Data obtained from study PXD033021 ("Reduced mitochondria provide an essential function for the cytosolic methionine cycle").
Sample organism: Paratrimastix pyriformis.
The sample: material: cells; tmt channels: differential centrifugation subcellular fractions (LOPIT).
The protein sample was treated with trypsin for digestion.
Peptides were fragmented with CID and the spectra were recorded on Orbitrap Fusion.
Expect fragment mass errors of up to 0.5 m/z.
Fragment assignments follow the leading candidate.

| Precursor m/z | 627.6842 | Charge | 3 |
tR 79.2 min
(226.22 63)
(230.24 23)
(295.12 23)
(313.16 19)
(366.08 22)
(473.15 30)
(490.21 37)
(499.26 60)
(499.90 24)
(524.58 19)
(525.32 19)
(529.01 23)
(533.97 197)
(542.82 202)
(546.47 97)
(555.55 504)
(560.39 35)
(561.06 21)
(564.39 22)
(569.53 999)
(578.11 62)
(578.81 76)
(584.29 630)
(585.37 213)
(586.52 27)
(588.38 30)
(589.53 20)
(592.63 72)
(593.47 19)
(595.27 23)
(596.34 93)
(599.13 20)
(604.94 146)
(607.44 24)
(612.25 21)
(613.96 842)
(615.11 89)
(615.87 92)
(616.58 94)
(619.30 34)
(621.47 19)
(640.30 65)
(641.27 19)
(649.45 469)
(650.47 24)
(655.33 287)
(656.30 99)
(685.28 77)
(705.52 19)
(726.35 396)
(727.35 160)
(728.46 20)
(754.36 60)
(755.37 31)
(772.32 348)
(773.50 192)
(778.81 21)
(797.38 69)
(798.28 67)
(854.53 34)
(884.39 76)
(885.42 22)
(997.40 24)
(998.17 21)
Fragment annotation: 584.29 y5, 655.33 y6 +A, 726.35 y7 +A, 884.39 y9 +SA, 555.55 y11 2+ +PQ, 685.28 b5, 772.32 b6 +S, 997.40 b8 +PQ, 499.26 b8 2+, 542.82 b9 2+ +S, 613.96 b11 2+ +AA, 649.45 b12 2+ +A, 546.47 y11-H2O 2+, 596.34 b4-H2O, 754.36 b6-H2O, 490.21 b8-H2O 2+, 533.97 b9-H2O 2+, 604.94 b11-H2O 2+, 640.30 b12-H2O 2+, 585.37 y5 13C, 656.30 y6 13C, 727.35 y7 13C, 755.37 b6-H2O 13C, 773.50 b6 13C, 885.42 y9 13C
Sequence: [TMT6plex]-ALAEASPQSAAAPAQLR
Confidence: confident, 99%
PTMs: a TMT 6/10/11-plex tag on the N-terminus | Chemical formula: C78[13C]4H138N23[15N]O26 | Calculated mass: 1880.0319 Da | Share of listed intensity explained: 69% | Bonds covered: 7 of 16 | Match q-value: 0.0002 | Protein: tRNA-splicing endonuclease positive effector (PAPYR_10549, A0ABQ8U5S2) | Species: Paratrimastix pyriformis